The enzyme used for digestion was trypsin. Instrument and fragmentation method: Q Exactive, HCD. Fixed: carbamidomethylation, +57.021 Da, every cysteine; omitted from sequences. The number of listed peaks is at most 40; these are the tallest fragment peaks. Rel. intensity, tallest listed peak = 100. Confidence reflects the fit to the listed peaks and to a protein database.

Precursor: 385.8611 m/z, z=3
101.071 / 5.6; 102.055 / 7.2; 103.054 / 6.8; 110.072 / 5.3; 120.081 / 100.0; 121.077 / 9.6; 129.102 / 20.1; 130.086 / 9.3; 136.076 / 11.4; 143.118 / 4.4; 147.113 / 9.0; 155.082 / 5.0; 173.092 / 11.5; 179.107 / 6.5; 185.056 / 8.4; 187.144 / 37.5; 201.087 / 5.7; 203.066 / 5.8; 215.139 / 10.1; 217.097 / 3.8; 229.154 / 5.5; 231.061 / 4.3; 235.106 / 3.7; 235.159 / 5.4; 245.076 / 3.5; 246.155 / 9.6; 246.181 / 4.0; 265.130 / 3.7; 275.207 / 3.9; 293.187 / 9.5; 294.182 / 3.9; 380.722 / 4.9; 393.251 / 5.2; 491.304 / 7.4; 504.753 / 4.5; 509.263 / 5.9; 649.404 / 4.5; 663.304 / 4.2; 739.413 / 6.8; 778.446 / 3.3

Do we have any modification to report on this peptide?
None to report.

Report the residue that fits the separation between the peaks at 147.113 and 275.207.
The gap is 128.094, which matches lysine (K), residue mass 128.095.

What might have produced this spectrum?
FDDENFIKK [confident, 99%]

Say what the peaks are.
120.081,F immonium
129.102,y1-H2O
130.086,y1-NH3
147.113,y1
102.055,E immonium
380.722,y6-H2O^2
649.404,y5
504.753,y8^2
275.207,y2
235.106,a2
778.446,y6

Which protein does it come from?
Peptidyl-prolyl cis-trans isomerase (LOC112286378, A0A7I4FBW4), residues 121 to 129.

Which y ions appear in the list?
y1, y2, y5, y6 and y8.

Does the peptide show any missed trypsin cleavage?
n = 1; after K8.

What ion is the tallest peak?
m/z 120.081 represents F immonium, namely the immonium ion of phenylalanine.